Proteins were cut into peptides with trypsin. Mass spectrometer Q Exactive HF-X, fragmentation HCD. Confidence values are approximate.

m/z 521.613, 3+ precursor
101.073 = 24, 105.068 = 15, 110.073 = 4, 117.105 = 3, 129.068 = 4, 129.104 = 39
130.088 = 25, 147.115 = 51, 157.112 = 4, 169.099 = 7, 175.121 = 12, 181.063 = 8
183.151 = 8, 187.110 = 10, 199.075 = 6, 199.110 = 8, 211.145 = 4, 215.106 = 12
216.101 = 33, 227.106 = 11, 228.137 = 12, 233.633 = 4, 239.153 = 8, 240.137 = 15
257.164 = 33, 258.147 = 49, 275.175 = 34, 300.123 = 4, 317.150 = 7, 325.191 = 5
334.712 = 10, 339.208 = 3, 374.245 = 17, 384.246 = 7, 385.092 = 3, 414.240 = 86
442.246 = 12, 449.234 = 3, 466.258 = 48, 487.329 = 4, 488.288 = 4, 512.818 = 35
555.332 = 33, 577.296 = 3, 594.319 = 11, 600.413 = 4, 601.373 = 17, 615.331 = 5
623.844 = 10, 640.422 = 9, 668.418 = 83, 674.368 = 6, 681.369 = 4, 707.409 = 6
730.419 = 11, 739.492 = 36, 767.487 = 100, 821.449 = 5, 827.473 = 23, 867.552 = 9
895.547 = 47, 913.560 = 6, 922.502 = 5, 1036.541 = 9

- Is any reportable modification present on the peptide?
  Nope.

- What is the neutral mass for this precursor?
  Neutral mass = 3 × (m/z − 1.00728) = 1561.817 Da.

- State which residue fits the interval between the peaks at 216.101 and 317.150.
  Between the peaks lies a gap of 101.049, matching threonine (T), for which the residue mass is 101.048.

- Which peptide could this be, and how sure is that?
  SQTPLNTNIQPGHR - almost certain

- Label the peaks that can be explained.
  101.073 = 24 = Imm-Q, 105.068 = 15 = ?, 110.073 = 4 = Imm-H, 117.105 = 3 = ?, 129.068 = 4 = ?, 129.104 = 39 = ?
130.088 = 25 = ?, 147.115 = 51 = ?, 157.112 = 4 = y1-H2O, 169.099 = 7 = ?, 175.121 = 12 = y1, 181.063 = 8 = ?
183.151 = 8 = ?, 187.110 = 10 = ?, 199.075 = 6 = b2-NH3, 199.110 = 8 = ?, 211.145 = 4 = ?, 215.106 = 12 = ?
216.101 = 33 = b2, 227.106 = 11 = ?, 228.137 = 12 = ?, 233.633 = 4 = y4²⁺, 239.153 = 8 = ?, 240.137 = 15 = ?
257.164 = 33 = ?, 258.147 = 49 = ?, 275.175 = 34 = ?, 300.123 = 4 = b3-NH3, 317.150 = 7 = b3, 325.191 = 5 = ?
334.712 = 10 = ?, 339.208 = 3 = ?, 374.245 = 17 = ?, 384.246 = 7 = ?, 385.092 = 3 = ?, 414.240 = 86 = ?
442.246 = 12 = ?, 449.234 = 3 = y4-NH3, 466.258 = 48 = y4, 487.329 = 4 = ?, 488.288 = 4 = ?, 512.818 = 35 = ?
555.332 = 33 = ?, 577.296 = 3 = y5-NH3, 594.319 = 11 = y5, 600.413 = 4 = ?, 601.373 = 17 = ?, 615.331 = 5 = y11-NH3²⁺
623.844 = 10 = y11²⁺, 640.422 = 9 = ?, 668.418 = 83 = ?, 674.368 = 6 = y12²⁺, 681.369 = 4 = ?, 707.409 = 6 = y6
730.419 = 11 = ?, 739.492 = 36 = ?, 767.487 = 100 = ?, 821.449 = 5 = y7, 827.473 = 23 = ?, 867.552 = 9 = ?
895.547 = 47 = ?, 913.560 = 6 = ?, 922.502 = 5 = y8, 1036.541 = 9 = y9
Probable second peptide in the scan: RVGEILVQK (2+), giving 147.115 -> y1, 275.175 -> y2, 374.245 -> y3, 442.246 -> b4, 487.329 -> y4, 555.332 -> b5, 600.413 -> y5, 668.418 -> b6, 767.487 -> b7, 895.547 -> b8